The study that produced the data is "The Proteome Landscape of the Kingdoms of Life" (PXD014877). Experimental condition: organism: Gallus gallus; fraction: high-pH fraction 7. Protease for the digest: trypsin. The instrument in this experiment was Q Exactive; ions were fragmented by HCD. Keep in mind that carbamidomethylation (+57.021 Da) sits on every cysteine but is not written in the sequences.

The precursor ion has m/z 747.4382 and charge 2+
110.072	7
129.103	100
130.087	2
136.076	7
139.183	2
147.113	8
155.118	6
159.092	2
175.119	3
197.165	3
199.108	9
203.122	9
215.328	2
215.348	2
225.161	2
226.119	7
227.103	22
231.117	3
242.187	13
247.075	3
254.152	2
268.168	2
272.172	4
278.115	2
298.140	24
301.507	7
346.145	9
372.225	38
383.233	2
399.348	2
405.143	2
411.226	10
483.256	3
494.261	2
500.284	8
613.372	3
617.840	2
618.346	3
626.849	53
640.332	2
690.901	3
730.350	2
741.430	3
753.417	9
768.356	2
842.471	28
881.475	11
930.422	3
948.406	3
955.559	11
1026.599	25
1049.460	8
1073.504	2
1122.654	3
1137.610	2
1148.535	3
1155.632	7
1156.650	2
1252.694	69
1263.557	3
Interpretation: LKPEAITQIQPQK
Match probability: 99%
Other contenders: none
Elemental formula: C67H116N18O20
Calculated monoisotopic mass: 1492.8613 Da
Intensity explained: 77%
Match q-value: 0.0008
From protein: Integrin beta-1 (ITGB1, P07228)
Species: Gallus gallus
Annotation:
  147.113 y1
  372.225 y3
  500.284 y4
  613.372 y5
  741.430 y6
  842.471 y7
  955.559 y8
  1026.599 y9
  1155.632 y10
  1252.694 y11
  626.849 y11++
  690.901 y12++
  242.187 b2
  1122.654 b10
  129.103 y1-H2O
  130.087 y1-NH3
  483.256 y4-NH3
  617.840 y11-H2O++
  225.161 b2-NH3
  199.108 PE-CO internal
  226.119 QP internal
  227.103 PE internal
  298.140 PEA internal
  411.226 PEAI internal
  640.332 PEAITQ internal
  618.346 y11-H2O++ M+1
Looks chimeric with: VMDVTGDEEEEIK (2+, m/z 747.34): b2 231.117, b3 346.145, y9 1049.460, y10 1148.535, y11 1263.557